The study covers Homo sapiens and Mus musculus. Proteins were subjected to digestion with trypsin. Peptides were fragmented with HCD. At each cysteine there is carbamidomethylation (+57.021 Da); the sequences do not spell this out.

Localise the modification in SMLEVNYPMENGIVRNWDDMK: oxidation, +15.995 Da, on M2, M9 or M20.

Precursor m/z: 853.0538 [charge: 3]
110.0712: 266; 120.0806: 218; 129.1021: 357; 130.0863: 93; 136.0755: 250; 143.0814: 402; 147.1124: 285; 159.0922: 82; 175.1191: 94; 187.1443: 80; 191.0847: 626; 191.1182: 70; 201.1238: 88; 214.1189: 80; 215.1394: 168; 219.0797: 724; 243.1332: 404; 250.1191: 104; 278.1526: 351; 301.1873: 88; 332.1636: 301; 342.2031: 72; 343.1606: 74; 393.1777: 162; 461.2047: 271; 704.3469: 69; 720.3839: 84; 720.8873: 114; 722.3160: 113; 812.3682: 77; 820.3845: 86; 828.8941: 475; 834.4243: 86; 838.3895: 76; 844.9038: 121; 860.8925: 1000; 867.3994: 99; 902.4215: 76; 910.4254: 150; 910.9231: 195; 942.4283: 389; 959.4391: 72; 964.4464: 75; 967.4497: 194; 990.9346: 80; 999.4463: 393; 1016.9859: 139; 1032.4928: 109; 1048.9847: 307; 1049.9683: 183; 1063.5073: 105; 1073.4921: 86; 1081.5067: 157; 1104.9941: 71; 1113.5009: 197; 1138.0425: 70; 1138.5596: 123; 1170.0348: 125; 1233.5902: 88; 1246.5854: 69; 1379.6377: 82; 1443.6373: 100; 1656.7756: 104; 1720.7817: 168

b(2) at 219.0797, y(14)(2+) at 860.8925 and y(16)(2+) at 999.4463 can be matched with the modification on M9, but not with it on M2. Agreement with y(2) at 278.1526, y(3) at 393.1777 and y(8) at 1063.5073 is found for M9 but not for M20. The peptide is SMLEVNYPM(+15.99)ENGIVRNWDDMK, with the modification on M9.

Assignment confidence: 0.99
Assigned peaks:
- y(14)(2+), 860.8925
- b(2), 219.0797
- a(2), 191.0847
- y(14)-CH4SO(2+), 828.8941
- LE internal, 243.1332
- y(16)(2+), 999.4463
- y(15)(2+), 942.4283
- y(1)-H2O, 129.1021
- y(2), 278.1526
- y(17)(2+), 1048.9847
- b(3), 332.1636
- y(1), 147.1124
- b(4), 461.2047
- immonium Y, 136.0755
- y(18)(2+), 1113.5009
- y(15)-CH4SO(2+)+i, 910.9231
- y(16)-CH4SO(2+), 967.4497
- LE-CO internal, 215.1394
- y(14), 1720.7817
- y(3), 393.1777
- y(18)-CH4SO(2+), 1081.5067
- y(15)-CH4SO(2+), 910.4254
- y(17)-CH4SO(2+), 1016.9859
- y(19)(2+), 1170.0348
- y(8), 1063.5073
- y(14)-CH4SO, 1656.7756
- y(1)-NH3, 130.0863
- y(10), 1233.5902
- immonium W, 159.0922
- y(16)-NH3(2+), 990.9346
- VN internal, 214.1189
- y(13)(2+), 812.3682
- y(7), 964.4464
- EVN internal, 343.1606
- LEV internal, 342.2031
- y(18)-NH3(2+), 1104.9941
- y(19)-CH4SO(2+), 1138.0425